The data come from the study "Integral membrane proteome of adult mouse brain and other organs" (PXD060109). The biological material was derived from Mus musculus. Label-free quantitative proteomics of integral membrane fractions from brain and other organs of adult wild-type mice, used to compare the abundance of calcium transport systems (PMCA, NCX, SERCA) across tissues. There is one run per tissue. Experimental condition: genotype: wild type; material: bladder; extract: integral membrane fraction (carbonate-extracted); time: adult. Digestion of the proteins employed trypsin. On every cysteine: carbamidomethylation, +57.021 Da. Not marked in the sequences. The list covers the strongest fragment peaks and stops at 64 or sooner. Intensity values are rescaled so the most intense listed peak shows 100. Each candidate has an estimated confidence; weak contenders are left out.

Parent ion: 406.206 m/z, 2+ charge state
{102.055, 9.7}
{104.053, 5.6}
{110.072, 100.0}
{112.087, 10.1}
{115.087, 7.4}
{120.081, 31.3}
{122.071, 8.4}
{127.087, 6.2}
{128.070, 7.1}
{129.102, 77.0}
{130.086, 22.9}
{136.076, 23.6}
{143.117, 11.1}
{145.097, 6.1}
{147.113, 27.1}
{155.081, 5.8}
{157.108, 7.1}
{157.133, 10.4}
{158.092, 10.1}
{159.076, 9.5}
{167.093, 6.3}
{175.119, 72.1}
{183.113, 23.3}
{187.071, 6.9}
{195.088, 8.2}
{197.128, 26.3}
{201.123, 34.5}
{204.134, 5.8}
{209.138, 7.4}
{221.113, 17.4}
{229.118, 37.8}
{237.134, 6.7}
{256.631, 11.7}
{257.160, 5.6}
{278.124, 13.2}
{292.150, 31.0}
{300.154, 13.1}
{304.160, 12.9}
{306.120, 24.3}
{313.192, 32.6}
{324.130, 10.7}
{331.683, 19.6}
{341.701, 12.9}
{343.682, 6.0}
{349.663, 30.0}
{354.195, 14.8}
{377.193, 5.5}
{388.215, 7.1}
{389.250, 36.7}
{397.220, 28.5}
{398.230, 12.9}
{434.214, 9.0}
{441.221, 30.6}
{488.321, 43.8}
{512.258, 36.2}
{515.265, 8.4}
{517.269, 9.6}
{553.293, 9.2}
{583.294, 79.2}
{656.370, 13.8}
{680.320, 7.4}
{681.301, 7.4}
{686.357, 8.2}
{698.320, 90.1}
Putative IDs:
* LDAAHER (99%)
Modified residues: none
Bonds covered: 6 of 6
Peptide ends: one end was not made by the enzyme
Order taken from the database: none
Peak identities:
m/z 175.119: y_1+
m/z 304.160: y_2+
m/z 441.221: y_3+
m/z 512.258: y_4+
m/z 256.631: y_4++
m/z 583.294: y_5+
m/z 292.150: y_5++
m/z 698.320: y_6+
m/z 349.663: y_6++
m/z 229.118: b_2+
m/z 300.154: b_3+
m/z 157.108: y_1-H2O+
m/z 158.092: y_1-NH3+
m/z 201.123: a_2+
m/z 159.076: internal DA-CO
m/z 187.071: internal DA
m/z 102.055: imm E
m/z 110.072: imm H
m/z 112.087: imm R-NH3